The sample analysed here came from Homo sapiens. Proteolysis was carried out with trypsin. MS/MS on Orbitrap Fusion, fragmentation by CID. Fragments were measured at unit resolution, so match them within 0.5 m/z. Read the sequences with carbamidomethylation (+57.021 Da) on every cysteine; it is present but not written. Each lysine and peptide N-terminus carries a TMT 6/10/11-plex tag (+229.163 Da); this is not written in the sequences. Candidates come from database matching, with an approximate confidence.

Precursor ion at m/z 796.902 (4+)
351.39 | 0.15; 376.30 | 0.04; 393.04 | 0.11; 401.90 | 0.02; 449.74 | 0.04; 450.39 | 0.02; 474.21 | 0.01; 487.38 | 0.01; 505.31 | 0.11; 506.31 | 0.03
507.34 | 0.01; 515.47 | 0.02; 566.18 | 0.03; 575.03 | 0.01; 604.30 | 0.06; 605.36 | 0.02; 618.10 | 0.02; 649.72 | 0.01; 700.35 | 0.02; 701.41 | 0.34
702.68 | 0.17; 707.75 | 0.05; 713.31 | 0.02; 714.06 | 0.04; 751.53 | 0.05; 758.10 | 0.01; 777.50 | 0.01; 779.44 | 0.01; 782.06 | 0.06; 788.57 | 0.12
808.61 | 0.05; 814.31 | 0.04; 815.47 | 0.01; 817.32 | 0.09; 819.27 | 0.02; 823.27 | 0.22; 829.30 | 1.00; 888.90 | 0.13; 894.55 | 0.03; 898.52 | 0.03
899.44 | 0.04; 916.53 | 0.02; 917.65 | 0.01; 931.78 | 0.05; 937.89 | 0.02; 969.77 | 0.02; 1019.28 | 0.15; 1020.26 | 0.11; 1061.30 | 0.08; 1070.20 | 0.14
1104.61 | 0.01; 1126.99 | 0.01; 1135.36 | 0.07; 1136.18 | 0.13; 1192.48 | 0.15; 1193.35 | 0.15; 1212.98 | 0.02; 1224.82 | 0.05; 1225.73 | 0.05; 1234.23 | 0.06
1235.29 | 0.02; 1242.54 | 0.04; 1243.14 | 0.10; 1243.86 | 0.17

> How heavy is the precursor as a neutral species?
The m/z less the proton mass (1.00728), all multiplied by 4, is 3183.579 Da.

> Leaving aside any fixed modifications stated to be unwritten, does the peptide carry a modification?
No, there is none to report.

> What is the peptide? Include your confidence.
EDGPSVFGSFFLQHCVTMNTPVEK
Chance of being right: 99%

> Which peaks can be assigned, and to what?
  351.39 y4 2+
  376.30 y1
  505.31 y2
  506.31 y2 isotope
  604.30 y3
  605.36 y3 isotope
  701.41 y4
  814.31 b6
  815.47 b6 isotope
  899.44 y6-NH3
  1019.28 b16 2+
  1135.36 b18 2+
  1192.48 b19 2+
  1242.54 b20 2+

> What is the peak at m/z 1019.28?
m/z 1019.28 is b16 2+: the first 16 residues (EDGPSVFGSFFLQHCV), charge 2+.

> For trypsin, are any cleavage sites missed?
None.

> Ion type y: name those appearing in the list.
y1, y2, y3 and y4.

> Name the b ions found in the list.
b6, b16, b18, b19 and b20.